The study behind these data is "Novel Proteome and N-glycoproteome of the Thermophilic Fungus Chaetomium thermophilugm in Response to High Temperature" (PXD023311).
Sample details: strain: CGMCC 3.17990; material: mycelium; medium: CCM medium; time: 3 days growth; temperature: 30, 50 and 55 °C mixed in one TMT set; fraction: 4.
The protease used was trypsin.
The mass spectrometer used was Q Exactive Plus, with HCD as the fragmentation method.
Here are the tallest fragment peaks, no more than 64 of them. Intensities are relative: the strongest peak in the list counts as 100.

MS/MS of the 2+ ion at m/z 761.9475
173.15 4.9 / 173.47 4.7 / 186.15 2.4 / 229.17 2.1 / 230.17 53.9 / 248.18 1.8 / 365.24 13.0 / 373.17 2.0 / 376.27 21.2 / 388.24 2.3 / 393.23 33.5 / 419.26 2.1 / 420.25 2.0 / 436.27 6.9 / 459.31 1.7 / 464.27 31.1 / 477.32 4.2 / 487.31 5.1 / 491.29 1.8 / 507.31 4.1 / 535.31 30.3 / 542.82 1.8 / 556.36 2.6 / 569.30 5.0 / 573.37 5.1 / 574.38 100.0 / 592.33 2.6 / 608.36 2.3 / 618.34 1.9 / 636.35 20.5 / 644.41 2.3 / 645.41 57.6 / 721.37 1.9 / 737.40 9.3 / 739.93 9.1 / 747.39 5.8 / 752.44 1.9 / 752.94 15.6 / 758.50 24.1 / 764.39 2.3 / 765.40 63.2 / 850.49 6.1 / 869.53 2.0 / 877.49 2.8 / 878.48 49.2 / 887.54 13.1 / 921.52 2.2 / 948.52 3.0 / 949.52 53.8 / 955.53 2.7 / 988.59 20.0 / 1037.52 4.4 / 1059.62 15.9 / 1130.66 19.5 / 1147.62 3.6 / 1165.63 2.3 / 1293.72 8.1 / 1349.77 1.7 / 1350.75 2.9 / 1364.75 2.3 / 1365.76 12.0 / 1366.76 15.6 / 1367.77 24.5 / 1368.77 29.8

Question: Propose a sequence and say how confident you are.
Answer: [TMT6plex]-YAATEIAPTK[TMT6plex] (confidence 99%)

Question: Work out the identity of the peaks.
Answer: {"230.17": "cleaved tag", "365.24": "a(1)", "373.17": "AATE internal", "376.27": "y(1)", "393.23": "b(1)", "436.27": "a(2)", "459.31": "y(2)-H2O", "464.27": "b(2)", "477.32": "y(2)", "507.31": "a(3)", "535.31": "b(3)", "556.36": "y(3)-H2O", "574.38": "y(3)", "608.36": "a(4)", "618.34": "b(4)-H2O", "636.35": "b(4)", "645.41": "y(4)", "737.40": "a(5)", "747.39": "b(5)-H2O", "752.94": "precursor-H2O^2", "758.50": "y(5)", "765.40": "b(5)", "850.49": "a(6)", "869.53": "y(6)-H2O", "878.48": "b(6)", "887.54": "y(6)", "921.52": "a(7)", "949.52": "b(7)", "988.59": "y(7)", "1059.62": "y(8)", "1130.66": "y(9)", "1147.62": "b(9)"}
Likely interfering peptide: [TMT6plex]-SAVPEIEPPAER (2+), giving b(2) 388.24, b(3) 487.31, y(5) 569.30, b(7) 955.53, y(9) 1037.52